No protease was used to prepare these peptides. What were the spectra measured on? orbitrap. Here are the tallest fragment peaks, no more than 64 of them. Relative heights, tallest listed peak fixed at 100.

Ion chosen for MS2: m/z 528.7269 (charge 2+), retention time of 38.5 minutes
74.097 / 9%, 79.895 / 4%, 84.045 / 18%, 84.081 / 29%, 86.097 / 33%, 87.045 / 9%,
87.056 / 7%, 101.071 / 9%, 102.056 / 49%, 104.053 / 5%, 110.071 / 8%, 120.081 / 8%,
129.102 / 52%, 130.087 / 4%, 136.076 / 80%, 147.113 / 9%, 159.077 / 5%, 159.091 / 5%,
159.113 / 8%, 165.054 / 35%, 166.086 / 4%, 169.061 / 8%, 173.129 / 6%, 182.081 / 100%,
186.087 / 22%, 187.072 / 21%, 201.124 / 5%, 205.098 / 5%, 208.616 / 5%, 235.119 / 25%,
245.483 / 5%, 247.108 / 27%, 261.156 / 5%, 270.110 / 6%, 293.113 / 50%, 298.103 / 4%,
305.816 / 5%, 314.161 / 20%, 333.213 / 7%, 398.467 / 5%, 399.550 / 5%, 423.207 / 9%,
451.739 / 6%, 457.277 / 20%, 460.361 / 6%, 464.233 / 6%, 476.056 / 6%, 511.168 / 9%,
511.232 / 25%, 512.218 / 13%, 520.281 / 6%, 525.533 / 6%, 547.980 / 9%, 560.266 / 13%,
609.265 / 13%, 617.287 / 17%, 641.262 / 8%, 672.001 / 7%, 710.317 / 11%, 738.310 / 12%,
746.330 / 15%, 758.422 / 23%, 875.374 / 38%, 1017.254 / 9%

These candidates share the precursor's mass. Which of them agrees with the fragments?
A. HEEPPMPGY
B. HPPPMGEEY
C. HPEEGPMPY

Choice B, HPPPMGEEY. Looking at matched b and y ions, we get 3 for A, 6 for B and 4 for C.

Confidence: 0.99
Annotated peaks:
ion	m/z
Imm-E-H2O	84.045
Imm-E	102.056
Imm-M	104.053
Imm-H	110.071
Imm-Y	136.076
y1+	182.081
b2+	235.119
y2-H2O+	293.113
b3-H2O+	314.161
PPPM internal	423.207
PPMGE internal	512.218
b5+	560.266
b6+	617.287
PPMGEE internal	641.262
b7+	746.330
b8+	875.374